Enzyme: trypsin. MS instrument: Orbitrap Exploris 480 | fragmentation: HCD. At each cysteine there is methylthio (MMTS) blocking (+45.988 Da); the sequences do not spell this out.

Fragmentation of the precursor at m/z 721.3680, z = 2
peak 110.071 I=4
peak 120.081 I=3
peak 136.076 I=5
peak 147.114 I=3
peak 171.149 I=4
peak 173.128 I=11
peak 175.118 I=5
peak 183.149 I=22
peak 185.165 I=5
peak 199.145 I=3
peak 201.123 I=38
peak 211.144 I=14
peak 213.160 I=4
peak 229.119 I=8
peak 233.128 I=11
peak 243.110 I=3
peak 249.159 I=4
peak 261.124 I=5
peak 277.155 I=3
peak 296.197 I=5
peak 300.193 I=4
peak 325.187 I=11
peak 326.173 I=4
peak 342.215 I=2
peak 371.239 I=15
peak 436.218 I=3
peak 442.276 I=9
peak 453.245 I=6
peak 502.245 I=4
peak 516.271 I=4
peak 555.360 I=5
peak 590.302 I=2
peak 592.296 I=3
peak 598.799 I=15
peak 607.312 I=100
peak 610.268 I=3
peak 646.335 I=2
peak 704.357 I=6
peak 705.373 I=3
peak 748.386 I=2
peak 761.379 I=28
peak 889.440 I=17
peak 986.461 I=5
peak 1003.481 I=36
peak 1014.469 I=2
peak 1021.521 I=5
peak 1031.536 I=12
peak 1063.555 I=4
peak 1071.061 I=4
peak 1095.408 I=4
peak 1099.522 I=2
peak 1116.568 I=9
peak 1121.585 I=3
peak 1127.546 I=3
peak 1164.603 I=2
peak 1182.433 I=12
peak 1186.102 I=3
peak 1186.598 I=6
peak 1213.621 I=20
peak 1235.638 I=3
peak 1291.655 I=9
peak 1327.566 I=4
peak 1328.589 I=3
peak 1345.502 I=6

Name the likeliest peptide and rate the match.
DIPLNQGCLAPVR
Confidence: 0.99

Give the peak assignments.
[(175.118, "y1"), (183.149, "int(IP-CO)"), (201.123, "a2"), (211.144, "int(IP)"), (229.119, "b2"), (243.110, "int(NQ)"), (325.187, "int(PLN)"), (326.173, "b3"), (371.239, "y3"), (442.276, "y4"), (453.245, "int(PLNQ)"), (502.245, "y9 2+"), (555.360, "y5"), (598.799, "y11-NH3 2+"), (607.312, "y11 2+"), (704.357, "y6"), (761.379, "y7"), (889.440, "y8"), (986.461, "y9-NH3"), (1003.481, "y9"), (1099.522, "y10-NH3"), (1116.568, "y10"), (1213.621, "y11")]

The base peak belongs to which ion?
It is y11 2+ at m/z 607.312: the last 11 residues (PLNQGCLAPVR), charge 2+.

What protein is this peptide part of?
5-oxoprolinase (Oplah, P97608), residues 1046 to 1058.

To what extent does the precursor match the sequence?
The error is -0.2 ppm relative to the theoretical m/z of 721.3681.